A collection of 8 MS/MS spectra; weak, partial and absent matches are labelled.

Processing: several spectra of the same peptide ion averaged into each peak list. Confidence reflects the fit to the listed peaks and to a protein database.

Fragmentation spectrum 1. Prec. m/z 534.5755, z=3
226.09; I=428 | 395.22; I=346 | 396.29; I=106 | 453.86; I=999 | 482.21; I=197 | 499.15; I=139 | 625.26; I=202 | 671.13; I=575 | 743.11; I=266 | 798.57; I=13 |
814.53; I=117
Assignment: ENWDDEFKEYVK
Confidence: low
Other possibilities: none found
Peak annotations:
226.09; I=428 <b2-H2O+> | 395.22; I=346 <b6++> | 396.29; I=106 <n/a> | 453.86; I=999 <y10+++> | 482.21; I=197 <n/a> | 499.15; I=139 <n/a> | 625.26; I=202 <n/a> | 671.13; I=575 <n/a> | 743.11; I=266 <n/a> | 798.57; I=13 <n/a> |
814.53; I=117 <n/a>

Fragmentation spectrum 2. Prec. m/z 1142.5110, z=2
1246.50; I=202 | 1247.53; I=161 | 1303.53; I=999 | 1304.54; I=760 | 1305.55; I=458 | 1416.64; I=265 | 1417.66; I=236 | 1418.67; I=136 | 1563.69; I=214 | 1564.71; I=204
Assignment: LVTDYEFLGDETC[Carbamidomethyl]IAC[Carbamidomethyl]SYK
Confidence: low
Other possibilities: none found
Peak annotations:
1246.50; I=202 <y10+> | 1247.53; I=161 <y10+ isotope> | 1303.53; I=999 <y11+> | 1304.54; I=760 <y11+ isotope> | 1305.55; I=458 <n/a> | 1416.64; I=265 <y12+> | 1417.66; I=236 <y12+ isotope> | 1418.67; I=136 <n/a> | 1563.69; I=214 <y13+> | 1564.71; I=204 <y13+ isotope>

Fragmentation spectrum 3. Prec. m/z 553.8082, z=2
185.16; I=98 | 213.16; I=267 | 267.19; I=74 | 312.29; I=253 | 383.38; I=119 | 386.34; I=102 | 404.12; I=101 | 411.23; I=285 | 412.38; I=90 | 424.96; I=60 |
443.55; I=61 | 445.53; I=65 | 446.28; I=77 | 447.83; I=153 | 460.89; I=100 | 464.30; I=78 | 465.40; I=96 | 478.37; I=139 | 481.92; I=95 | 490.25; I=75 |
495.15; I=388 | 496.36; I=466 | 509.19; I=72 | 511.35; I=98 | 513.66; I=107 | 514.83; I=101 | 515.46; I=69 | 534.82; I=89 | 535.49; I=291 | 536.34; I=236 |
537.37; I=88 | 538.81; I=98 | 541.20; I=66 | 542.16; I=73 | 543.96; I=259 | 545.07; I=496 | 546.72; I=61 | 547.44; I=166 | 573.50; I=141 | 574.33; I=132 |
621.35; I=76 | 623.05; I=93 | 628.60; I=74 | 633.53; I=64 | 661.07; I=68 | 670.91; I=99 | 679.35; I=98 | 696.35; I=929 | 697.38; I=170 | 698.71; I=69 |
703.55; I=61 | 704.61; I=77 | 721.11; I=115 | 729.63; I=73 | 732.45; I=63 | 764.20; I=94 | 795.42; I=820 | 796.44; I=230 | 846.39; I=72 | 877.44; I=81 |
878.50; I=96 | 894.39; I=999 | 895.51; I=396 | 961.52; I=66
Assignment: VLVVYEEQK
Confidence: high
Other possibilities: none found
Molecular formula: C51H83N11O16; Matched intensity: 50%
Peak annotations:
185.16; I=98 <a2+> | 213.16; I=267 <b2+> | 267.19; I=74 <y4++> | 312.29; I=253 <b3+> | 383.38; I=119 <n/a> | 386.34; I=102 <n/a> | 404.12; I=101 <y3+> | 411.23; I=285 <b4+> | 412.38; I=90 <b4+ isotope> | 424.96; I=60 <n/a> |
443.55; I=61 <n/a> | 445.53; I=65 <n/a> | 446.28; I=77 <n/a> | 447.83; I=153 <y7++> | 460.89; I=100 <n/a> | 464.30; I=78 <n/a> | 465.40; I=96 <n/a> | 478.37; I=139 <n/a> | 481.92; I=95 <n/a> | 490.25; I=75 <n/a> |
495.15; I=388 <n/a> | 496.36; I=466 <n/a> | 509.19; I=72 <n/a> | 511.35; I=98 <n/a> | 513.66; I=107 <n/a> | 514.83; I=101 <n/a> | 515.46; I=69 <n/a> | 534.82; I=89 <n/a> | 535.49; I=291 <n/a> | 536.34; I=236 <n/a> |
537.37; I=88 <n/a> | 538.81; I=98 <n/a> | 541.20; I=66 <n/a> | 542.16; I=73 <n/a> | 543.96; I=259 <n/a> | 545.07; I=496 <parent-H2O++> | 546.72; I=61 <n/a> | 547.44; I=166 <n/a> | 573.50; I=141 <n/a> | 574.33; I=132 <n/a> |
621.35; I=76 <n/a> | 623.05; I=93 <n/a> | 628.60; I=74 <n/a> | 633.53; I=64 <n/a> | 661.07; I=68 <n/a> | 670.91; I=99 <n/a> | 679.35; I=98 <n/a> | 696.35; I=929 <y5+> | 697.38; I=170 <y5+ isotope> | 698.71; I=69 <n/a> |
703.55; I=61 <n/a> | 704.61; I=77 <n/a> | 721.11; I=115 <n/a> | 729.63; I=73 <n/a> | 732.45; I=63 <n/a> | 764.20; I=94 <n/a> | 795.42; I=820 <y6+> | 796.44; I=230 <y6+ isotope> | 846.39; I=72 <n/a> | 877.44; I=81 <y7-NH3+> |
878.50; I=96 <n/a> | 894.39; I=999 <y7+> | 895.51; I=396 <y7+ isotope> | 961.52; I=66 <n/a>

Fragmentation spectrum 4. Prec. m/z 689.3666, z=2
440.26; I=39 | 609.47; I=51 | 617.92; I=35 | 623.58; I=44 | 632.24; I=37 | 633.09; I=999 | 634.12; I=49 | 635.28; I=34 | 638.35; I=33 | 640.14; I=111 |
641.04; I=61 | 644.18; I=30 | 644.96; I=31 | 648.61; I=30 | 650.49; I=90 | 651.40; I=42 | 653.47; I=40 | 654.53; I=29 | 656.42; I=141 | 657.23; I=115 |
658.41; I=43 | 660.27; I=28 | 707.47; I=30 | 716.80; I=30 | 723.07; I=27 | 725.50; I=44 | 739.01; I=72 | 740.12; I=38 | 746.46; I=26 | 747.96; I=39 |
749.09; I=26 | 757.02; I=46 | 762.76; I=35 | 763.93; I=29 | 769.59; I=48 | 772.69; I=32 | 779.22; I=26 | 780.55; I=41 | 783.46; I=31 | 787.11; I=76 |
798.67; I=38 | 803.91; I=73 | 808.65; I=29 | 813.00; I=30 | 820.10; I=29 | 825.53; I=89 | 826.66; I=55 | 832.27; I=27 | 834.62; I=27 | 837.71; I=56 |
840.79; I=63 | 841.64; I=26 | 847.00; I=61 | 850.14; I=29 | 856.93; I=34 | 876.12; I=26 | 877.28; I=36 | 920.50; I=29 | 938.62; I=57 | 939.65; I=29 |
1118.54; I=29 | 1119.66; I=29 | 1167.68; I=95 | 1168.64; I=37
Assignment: IPGGDITDSYVLK
Confidence: high
Other possibilities: none found
Molecular formula: C62H100N14O21; Matched intensity: 41%
Peak annotations:
440.26; I=39 <b5+> | 609.47; I=51 <y5+> | 617.92; I=35 <n/a> | 623.58; I=44 <n/a> | 632.24; I=37 <n/a> | 633.09; I=999 <y12++> | 634.12; I=49 <n/a> | 635.28; I=34 <n/a> | 638.35; I=33 <n/a> | 640.14; I=111 <n/a> |
641.04; I=61 <n/a> | 644.18; I=30 <n/a> | 644.96; I=31 <n/a> | 648.61; I=30 <n/a> | 650.49; I=90 <n/a> | 651.40; I=42 <n/a> | 653.47; I=40 <n/a> | 654.53; I=29 <n/a> | 656.42; I=141 <n/a> | 657.23; I=115 <n/a> |
658.41; I=43 <n/a> | 660.27; I=28 <n/a> | 707.47; I=30 <y6-NH3+> | 716.80; I=30 <n/a> | 723.07; I=27 <n/a> | 725.50; I=44 <n/a> | 739.01; I=72 <n/a> | 740.12; I=38 <n/a> | 746.46; I=26 <n/a> | 747.96; I=39 <n/a> |
749.09; I=26 <n/a> | 757.02; I=46 <n/a> | 762.76; I=35 <n/a> | 763.93; I=29 <n/a> | 769.59; I=48 <b8+> | 772.69; I=32 <n/a> | 779.22; I=26 <n/a> | 780.55; I=41 <n/a> | 783.46; I=31 <n/a> | 787.11; I=76 <n/a> |
798.67; I=38 <n/a> | 803.91; I=73 <n/a> | 808.65; I=29 <n/a> | 813.00; I=30 <n/a> | 820.10; I=29 <n/a> | 825.53; I=89 <y7+> | 826.66; I=55 <y7+ isotope> | 832.27; I=27 <n/a> | 834.62; I=27 <n/a> | 837.71; I=56 <n/a> |
840.79; I=63 <n/a> | 841.64; I=26 <n/a> | 847.00; I=61 <n/a> | 850.14; I=29 <n/a> | 856.93; I=34 <n/a> | 876.12; I=26 <n/a> | 877.28; I=36 <n/a> | 920.50; I=29 <n/a> | 938.62; I=57 <y8+> | 939.65; I=29 <y8+ isotope> |
1118.54; I=29 <b11+> | 1119.66; I=29 <n/a> | 1167.68; I=95 <y11+> | 1168.64; I=37 <y11+ isotope>

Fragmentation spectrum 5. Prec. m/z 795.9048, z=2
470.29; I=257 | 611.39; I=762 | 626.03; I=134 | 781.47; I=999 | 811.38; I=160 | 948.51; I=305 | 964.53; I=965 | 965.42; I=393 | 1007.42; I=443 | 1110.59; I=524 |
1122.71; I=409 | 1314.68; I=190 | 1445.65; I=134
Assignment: INNQNNIGLYWNK
Confidence: fairly high
Other possibilities: none found
Molecular formula: C71H107N21O21; Matched intensity: 39%
Peak annotations:
470.29; I=257 <b4+> | 611.39; I=762 <n/a> | 626.03; I=134 <n/a> | 781.47; I=999 <n/a> | 811.38; I=160 <b7+> | 948.51; I=305 <n/a> | 964.53; I=965 <b9-NH3+> | 965.42; I=393 <b9-NH3+ isotope> | 1007.42; I=443 <y8+> | 1110.59; I=524 <n/a> |
1122.71; I=409 <n/a> | 1314.68; I=190 <n/a> | 1445.65; I=134 <n/a>

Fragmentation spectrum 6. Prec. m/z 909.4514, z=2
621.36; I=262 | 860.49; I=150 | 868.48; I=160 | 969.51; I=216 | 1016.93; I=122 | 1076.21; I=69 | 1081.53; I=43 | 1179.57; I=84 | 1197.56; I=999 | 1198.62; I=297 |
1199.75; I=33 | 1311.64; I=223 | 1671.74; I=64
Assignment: FFNVIIDTDDSYLQK
Confidence: fairly high
Other possibilities: none found
Molecular formula: C84H124N18O27; Matched intensity: 76%
Peak annotations:
621.36; I=262 <b5+> | 860.49; I=150 <n/a> | 868.48; I=160 <y7+> | 969.51; I=216 <y8+> | 1016.93; I=122 <n/a> | 1076.21; I=69 <n/a> | 1081.53; I=43 <n/a> | 1179.57; I=84 <y10-H2O+> | 1197.56; I=999 <y10+> | 1198.62; I=297 <y10+ isotope> |
1199.75; I=33 <n/a> | 1311.64; I=223 <n/a> | 1671.74; I=64 <b14+>

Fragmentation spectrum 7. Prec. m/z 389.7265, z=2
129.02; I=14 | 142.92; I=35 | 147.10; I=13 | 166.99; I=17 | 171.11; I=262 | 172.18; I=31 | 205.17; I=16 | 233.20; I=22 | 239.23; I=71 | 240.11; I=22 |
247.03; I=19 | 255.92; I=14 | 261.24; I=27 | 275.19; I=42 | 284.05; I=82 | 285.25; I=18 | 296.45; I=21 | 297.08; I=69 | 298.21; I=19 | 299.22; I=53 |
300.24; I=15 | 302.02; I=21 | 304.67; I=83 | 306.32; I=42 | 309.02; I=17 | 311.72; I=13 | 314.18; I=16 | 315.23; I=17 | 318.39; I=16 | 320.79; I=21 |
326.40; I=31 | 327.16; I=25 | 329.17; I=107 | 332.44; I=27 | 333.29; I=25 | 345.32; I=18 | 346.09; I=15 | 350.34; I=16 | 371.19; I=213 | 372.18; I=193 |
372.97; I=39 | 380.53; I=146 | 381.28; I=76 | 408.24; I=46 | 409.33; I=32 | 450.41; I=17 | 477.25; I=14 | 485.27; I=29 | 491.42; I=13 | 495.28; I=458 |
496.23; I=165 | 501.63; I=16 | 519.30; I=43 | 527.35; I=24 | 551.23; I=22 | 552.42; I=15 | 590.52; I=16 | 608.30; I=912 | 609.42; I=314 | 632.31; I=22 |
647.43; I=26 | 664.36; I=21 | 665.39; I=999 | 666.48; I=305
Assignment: IGLSNFK
Confidence: high
Other possibilities: none found
Molecular formula: C36H59N9O10; Matched intensity: 73%
Peak annotations:
129.02; I=14 <n/a> | 142.92; I=35 <n/a> | 147.10; I=13 <n/a> | 166.99; I=17 <n/a> | 171.11; I=262 <b2+> | 172.18; I=31 <n/a> | 205.17; I=16 <n/a> | 233.20; I=22 <n/a> | 239.23; I=71 <n/a> | 240.11; I=22 <n/a> |
247.03; I=19 <n/a> | 255.92; I=14 <n/a> | 261.24; I=27 <n/a> | 275.19; I=42 <n/a> | 284.05; I=82 <b3+> | 285.25; I=18 <n/a> | 296.45; I=21 <n/a> | 297.08; I=69 <n/a> | 298.21; I=19 <n/a> | 299.22; I=53 <n/a> |
300.24; I=15 <n/a> | 302.02; I=21 <n/a> | 304.67; I=83 <y5++> | 306.32; I=42 <n/a> | 309.02; I=17 <n/a> | 311.72; I=13 <n/a> | 314.18; I=16 <n/a> | 315.23; I=17 <n/a> | 318.39; I=16 <n/a> | 320.79; I=21 <n/a> |
326.40; I=31 <n/a> | 327.16; I=25 <n/a> | 329.17; I=107 <n/a> | 332.44; I=27 <n/a> | 333.29; I=25 <n/a> | 345.32; I=18 <n/a> | 346.09; I=15 <n/a> | 350.34; I=16 <n/a> | 371.19; I=213 <b4+> | 372.18; I=193 <n/a> |
372.97; I=39 <n/a> | 380.53; I=146 <parent-H2O++> | 381.28; I=76 <n/a> | 408.24; I=46 <y3+> | 409.33; I=32 <n/a> | 450.41; I=17 <n/a> | 477.25; I=14 <n/a> | 485.27; I=29 <b5+> | 491.42; I=13 <n/a> | 495.28; I=458 <y4+> |
496.23; I=165 <y4+ isotope> | 501.63; I=16 <n/a> | 519.30; I=43 <n/a> | 527.35; I=24 <n/a> | 551.23; I=22 <n/a> | 552.42; I=15 <n/a> | 590.52; I=16 <n/a> | 608.30; I=912 <y5+> | 609.42; I=314 <y5+ isotope> | 632.31; I=22 <b6+> |
647.43; I=26 <y6-H2O+> | 664.36; I=21 <n/a> | 665.39; I=999 <y6+> | 666.48; I=305 <y6+ isotope>

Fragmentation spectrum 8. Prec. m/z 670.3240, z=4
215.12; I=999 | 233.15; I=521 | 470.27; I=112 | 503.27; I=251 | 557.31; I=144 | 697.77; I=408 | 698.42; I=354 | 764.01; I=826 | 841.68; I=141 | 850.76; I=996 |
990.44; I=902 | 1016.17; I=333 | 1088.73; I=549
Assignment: YPELFDLTNHMLTLC[Carbamidomethyl]DNIHGFK
Confidence: low
Other possibilities: none found
Peak annotations:
215.12; I=999 <n/a> | 233.15; I=521 <a2+> | 470.27; I=112 <y4-H2O+> | 503.27; I=251 <b4+> | 557.31; I=144 <n/a> | 697.77; I=408 <n/a> | 698.42; I=354 <n/a> | 764.01; I=826 <y19+++> | 841.68; I=141 <y14-H2O++> | 850.76; I=996 <y14++> |
990.44; I=902 <y8+> | 1016.17; I=333 <n/a> | 1088.73; I=549 <y18++>

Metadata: The sample under study is from Plasmodium falciparum. Fragmented using CID. Fragments were measured at unit resolution, so match them within 0.5 m/z.